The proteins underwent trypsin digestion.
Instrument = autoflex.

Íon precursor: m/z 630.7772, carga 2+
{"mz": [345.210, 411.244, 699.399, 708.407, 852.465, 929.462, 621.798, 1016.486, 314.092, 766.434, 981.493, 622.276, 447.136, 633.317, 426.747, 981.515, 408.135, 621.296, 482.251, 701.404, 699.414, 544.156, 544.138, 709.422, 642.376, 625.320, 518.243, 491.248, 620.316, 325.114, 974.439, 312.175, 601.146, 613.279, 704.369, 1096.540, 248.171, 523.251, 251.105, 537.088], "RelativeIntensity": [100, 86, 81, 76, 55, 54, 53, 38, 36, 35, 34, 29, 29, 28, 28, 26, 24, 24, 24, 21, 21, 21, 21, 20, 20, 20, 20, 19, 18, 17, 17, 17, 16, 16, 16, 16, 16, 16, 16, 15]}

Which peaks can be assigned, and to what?
y(3)	345.210
y(7)	699.399
y(9)	929.462
y(10)	1016.486
b(3)-H2O	314.092
precursor-NH3^2	622.276
b(4)	447.136
b(5)-H2O	544.156
y(6)	642.376

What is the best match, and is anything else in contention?
EDSDDGPSLPTK (99%)

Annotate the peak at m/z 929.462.
The peak at m/z 929.462 comes from y(9), that is, the last 9 residues (DDGPSLPTK), charge 1+.